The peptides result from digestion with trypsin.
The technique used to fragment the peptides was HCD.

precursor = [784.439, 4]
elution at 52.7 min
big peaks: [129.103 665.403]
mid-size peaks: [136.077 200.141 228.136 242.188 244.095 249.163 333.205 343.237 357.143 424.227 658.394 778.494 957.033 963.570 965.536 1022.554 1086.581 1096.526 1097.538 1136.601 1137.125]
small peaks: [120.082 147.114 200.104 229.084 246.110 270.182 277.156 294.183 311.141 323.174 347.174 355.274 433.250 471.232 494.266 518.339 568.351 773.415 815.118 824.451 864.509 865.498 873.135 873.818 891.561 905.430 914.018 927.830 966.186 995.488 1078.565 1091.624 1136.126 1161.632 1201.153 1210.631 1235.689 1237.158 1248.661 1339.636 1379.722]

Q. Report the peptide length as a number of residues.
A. The peptide has 27 residues.

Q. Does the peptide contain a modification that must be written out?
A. No modifications to list.

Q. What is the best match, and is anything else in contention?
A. LKLYFAQVQMSGEVRDKSYLLPPQPVK - 99%

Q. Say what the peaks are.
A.
120.082  imm(F)
129.103  y1-18
136.077  imm(Y)
147.114  y1
200.104  int. AQ
200.141  int. QV-28
228.136  int. QV
242.188  b2
249.163  int. LY-28
277.156  int. LY
311.141  int. YF
323.174  int. PPQ
333.205  b5(2+)
343.237  y3
347.174  int. FAQ
355.274  b3
424.227  int. LYF
518.339  b4
568.351  y5
665.403  b5
778.494  y7
864.509  b7
873.135  y23(3+)
891.561  y8
957.033  y17(2+)
963.570  b8
1022.554  y18(2+)
1086.581  y19(2+)
1091.624  b9
1136.126  y20(2+)
1235.689  b21(2+)

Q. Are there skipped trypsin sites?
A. 3, namely after K2, R15 and K17.

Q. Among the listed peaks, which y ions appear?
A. y1, y3, y5, y7, y8, y17, y18, y19, y20 and y23.

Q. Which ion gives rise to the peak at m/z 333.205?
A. At m/z 333.205: b5(2+), corresponding to the first 5 residues (LKLYF), charge 2+.

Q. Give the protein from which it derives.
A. Calcipressin-3 (RCAN3, Q9UKA8), residues 117 to 143.